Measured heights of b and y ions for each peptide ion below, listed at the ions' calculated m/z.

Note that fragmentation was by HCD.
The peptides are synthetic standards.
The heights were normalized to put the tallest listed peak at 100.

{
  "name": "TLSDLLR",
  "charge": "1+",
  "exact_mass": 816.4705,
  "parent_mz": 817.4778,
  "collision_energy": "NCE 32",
  "peaks": {"175.119": [62, "y1"], "215.139": [16, "b2"], "288.203": [9, "y2"], "401.287": [100, "y3"], "417.198": [33, "b4"], "530.282": [21, "b5"]}
}

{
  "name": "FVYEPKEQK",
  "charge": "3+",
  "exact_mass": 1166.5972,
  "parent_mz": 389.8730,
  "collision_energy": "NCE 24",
  "peaks": {"147.113": [3, "y1"], "247.144": [15, "b2"], "275.171": [4, "y2"], "315.184": [31, "y5^2"], "379.706": [2, "y6^2"], "404.214": [3, "y3"], "410.207": [2, "b3"], "461.237": [100, "y7^2"], "510.772": [45, "y8^2"], "532.309": [3, "y4"], "539.250": [1, "b4"], "629.362": [58, "y5"], "758.404": [7, "y6"], "921.468": [2, "y7"]}
}

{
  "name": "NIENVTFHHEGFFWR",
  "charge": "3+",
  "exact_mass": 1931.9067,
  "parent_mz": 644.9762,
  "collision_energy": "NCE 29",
  "peaks": {"175.119": [8, "y1"], "228.134": [23, "b2"], "357.177": [6, "b3"], "361.198": [2, "y2"], "489.733": [6, "y7^2"], "508.267": [2, "y3"], "558.262": [15, "y8^2"], "631.796": [9, "y9^2"], "655.335": [1, "y4"], "682.320": [31, "y10^2"], "712.357": [12, "y5"], "731.854": [14, "y11^2"], "788.876": [40, "y12^2"], "841.399": [14, "y6"], "853.397": [100, "y13^2"], "978.458": [26, "y7"], "1115.517": [13, "y8"], "1262.585": [6, "y9"], "1363.633": [3, "y10"]}
}

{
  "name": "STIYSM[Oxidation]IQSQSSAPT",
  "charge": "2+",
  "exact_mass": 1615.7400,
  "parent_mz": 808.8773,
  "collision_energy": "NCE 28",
  "peaks": {"120.066": [2, "y1"], "217.118": [100, "y2"], "288.155": [6, "y3"], "302.171": [3, "b3"], "462.219": [1, "y5"], "812.386": [4, "b7"], "940.444": [4, "b8"], "1027.476": [2, "b9"], "1155.535": [2, "b10"], "1242.567": [2, "b11"]}
}

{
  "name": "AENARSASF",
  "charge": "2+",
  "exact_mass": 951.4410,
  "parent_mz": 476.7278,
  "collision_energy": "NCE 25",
  "peaks": {"166.086": [37, "y1"], "201.087": [41, "b2"], "253.118": [31, "y2"], "315.130": [5, "b3"], "350.672": [3, "b7^2"], "376.688": [4, "y7^2"], "386.167": [2, "b4"], "394.188": [5, "b8^2"], "441.209": [4, "y8^2"], "542.268": [6, "b5"], "567.289": [9, "y5"], "629.300": [4, "b6"], "638.326": [15, "y6"], "700.337": [37, "b7"], "752.369": [100, "y7"], "787.369": [44, "b8"], "881.411": [5, "y8"]}
}

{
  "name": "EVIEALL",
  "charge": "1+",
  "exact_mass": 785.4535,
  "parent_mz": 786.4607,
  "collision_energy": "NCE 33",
  "peaks": {"132.102": [3, "y1"], "229.118": [100, "b2"], "245.186": [19, "y2"], "316.223": [5, "y3"], "342.202": [53, "b3"], "445.266": [5, "y4"], "471.245": [61, "b4"], "542.282": [75, "b5"], "655.366": [8, "b6"]}
}